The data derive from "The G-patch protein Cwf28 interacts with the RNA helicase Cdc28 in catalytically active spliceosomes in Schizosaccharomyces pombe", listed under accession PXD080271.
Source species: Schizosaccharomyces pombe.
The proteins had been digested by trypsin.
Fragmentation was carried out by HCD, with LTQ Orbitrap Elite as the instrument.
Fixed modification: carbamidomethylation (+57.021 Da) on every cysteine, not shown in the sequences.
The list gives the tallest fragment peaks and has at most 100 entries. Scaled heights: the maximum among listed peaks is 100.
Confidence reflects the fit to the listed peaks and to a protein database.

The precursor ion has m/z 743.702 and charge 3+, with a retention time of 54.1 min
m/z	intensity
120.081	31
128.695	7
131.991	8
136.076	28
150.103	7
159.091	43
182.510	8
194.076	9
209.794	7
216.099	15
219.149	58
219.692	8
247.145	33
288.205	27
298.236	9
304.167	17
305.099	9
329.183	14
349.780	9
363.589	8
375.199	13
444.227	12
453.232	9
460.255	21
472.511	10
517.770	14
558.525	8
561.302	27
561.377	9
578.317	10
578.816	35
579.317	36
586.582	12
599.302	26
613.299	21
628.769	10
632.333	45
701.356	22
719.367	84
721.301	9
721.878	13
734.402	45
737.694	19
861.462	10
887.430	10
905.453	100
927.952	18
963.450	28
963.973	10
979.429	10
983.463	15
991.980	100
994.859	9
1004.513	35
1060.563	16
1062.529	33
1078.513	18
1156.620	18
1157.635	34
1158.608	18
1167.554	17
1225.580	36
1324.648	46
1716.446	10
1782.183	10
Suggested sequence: FVGAGSSDKNVYVWSATGDLR (confident, 99%)
Modifications: none
Monoisotopic mass: 2228.0862 Da
Bond coverage: 13 of 20
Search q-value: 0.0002
Protein: Pre-mRNA-splicing factor cwf17 (cwf17, O94620)
Measured neutral mass: 2228.084 Da
Interpreted peaks: F immonium at 120.081; Y immonium at 136.076; W immonium at 159.091; int. AGS at 216.099; a2 at 219.149; b2 at 247.145; y2 at 288.205; b3 at 304.167; b4 at 375.199; y8-H2O²⁺ at 444.227; y8²⁺ at 453.232; y4 at 460.255; y5 at 561.302; b12²⁺ at 613.299; y6 at 632.333; y7-H2O at 701.356; y7 at 719.367; b8 at 721.301; precursor-H2O³⁺ at 737.694; y8-H2O at 887.430; y8 at 905.453; y17²⁺ at 927.952; b10 at 963.450; y19-NH3²⁺ at 983.463; y19²⁺ at 991.980; y9 at 1004.513; b11 at 1062.529; b12 at 1225.580; b13 at 1324.648